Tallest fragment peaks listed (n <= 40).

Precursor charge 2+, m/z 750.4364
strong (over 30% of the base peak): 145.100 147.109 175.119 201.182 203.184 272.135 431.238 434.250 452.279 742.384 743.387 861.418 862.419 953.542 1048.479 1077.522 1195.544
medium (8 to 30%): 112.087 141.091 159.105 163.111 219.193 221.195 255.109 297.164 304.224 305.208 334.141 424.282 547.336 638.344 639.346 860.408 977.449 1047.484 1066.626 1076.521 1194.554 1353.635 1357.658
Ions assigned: 175.119 = y1, 953.542 = y9, 434.250 = b1, 112.087 = immonium R-17, 547.336 = b2, 1066.626 = y10
Rank 1: [iTRAQ8plex]-ELPPLSPSLSR
How sure: 90%
Chemical formula: C60[13C]7H114N17[15N]O20; Precursor mass error: -5.3 ppm; Explained intensity: 18%; Observed mass: 1498.858 Da

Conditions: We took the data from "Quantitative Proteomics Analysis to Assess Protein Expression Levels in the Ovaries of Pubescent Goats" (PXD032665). The sample material stems from Capra hircus. Digestion: trypsin. Spectrometer: Q Exactive HF.